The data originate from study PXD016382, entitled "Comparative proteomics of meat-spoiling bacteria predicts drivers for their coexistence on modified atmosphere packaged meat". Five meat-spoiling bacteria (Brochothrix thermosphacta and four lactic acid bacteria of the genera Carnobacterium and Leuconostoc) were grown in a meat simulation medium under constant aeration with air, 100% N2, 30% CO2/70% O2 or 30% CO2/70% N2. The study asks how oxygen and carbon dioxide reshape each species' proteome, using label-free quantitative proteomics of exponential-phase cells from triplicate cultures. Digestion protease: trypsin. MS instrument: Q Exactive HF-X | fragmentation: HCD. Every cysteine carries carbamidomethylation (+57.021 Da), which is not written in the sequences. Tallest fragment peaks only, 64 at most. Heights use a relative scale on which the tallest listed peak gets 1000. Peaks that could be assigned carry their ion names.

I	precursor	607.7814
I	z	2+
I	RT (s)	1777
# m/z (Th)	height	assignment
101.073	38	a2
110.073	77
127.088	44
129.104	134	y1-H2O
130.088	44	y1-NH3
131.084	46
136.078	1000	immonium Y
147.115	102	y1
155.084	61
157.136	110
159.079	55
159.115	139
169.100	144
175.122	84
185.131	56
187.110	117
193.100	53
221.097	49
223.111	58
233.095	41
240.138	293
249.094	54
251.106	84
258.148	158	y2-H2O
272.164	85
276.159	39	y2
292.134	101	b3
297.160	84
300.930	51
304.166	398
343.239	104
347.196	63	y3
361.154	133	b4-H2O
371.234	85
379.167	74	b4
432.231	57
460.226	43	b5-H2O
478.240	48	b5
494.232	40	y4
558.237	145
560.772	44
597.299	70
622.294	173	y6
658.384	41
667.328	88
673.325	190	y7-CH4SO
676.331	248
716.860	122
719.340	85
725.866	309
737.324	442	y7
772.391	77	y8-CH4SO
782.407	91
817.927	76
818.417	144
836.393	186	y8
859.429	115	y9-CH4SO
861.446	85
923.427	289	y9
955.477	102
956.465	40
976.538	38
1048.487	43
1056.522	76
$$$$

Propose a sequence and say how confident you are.
AGYSVDGAM[+15.9949]AEK, 0.99

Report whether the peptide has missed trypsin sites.
No missed sites.

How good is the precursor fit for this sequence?
The m/z calculates to 607.7715, so the error is +16.2 ppm.

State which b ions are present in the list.
b3, b4 and b5.

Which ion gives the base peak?
At m/z 136.078: immonium Y, corresponding to the immonium ion of tyrosine.